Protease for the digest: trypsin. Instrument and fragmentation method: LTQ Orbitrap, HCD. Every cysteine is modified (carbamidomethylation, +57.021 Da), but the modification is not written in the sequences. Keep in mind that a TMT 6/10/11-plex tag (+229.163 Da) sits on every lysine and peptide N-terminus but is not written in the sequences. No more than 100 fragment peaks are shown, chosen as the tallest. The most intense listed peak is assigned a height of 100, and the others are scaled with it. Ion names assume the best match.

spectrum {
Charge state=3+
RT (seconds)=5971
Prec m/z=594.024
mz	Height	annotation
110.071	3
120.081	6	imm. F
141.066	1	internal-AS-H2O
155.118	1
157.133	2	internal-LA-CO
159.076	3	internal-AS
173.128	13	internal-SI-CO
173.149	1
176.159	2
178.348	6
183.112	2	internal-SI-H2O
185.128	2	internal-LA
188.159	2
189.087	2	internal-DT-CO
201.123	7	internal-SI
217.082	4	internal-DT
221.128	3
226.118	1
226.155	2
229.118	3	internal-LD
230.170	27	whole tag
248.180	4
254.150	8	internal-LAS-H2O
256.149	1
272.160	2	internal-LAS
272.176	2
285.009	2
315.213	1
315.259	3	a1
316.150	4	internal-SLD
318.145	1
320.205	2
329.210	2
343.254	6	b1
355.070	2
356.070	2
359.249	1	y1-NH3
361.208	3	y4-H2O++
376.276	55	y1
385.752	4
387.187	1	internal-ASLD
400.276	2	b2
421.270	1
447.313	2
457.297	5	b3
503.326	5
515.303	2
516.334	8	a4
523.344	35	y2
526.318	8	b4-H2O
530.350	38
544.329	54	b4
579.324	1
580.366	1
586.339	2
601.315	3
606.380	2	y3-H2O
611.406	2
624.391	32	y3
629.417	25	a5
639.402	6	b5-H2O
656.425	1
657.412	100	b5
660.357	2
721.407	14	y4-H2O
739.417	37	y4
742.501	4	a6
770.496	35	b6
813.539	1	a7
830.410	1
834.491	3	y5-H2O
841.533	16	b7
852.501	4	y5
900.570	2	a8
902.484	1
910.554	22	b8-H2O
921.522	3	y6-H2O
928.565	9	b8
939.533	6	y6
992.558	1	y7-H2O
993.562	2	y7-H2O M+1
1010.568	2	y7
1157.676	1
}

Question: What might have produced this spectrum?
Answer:
#1 IGGSILASLDTFK (confidence 0.99)

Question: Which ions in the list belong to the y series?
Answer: y1, y2, y3, y4, y5, y6 and y7.

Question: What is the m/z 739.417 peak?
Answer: m/z 739.417 corresponds to y4, i.e. the last 4 residues (DTFK), charge 1+.

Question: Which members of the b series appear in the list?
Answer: b1, b2, b3, b4, b5, b6, b7 and b8.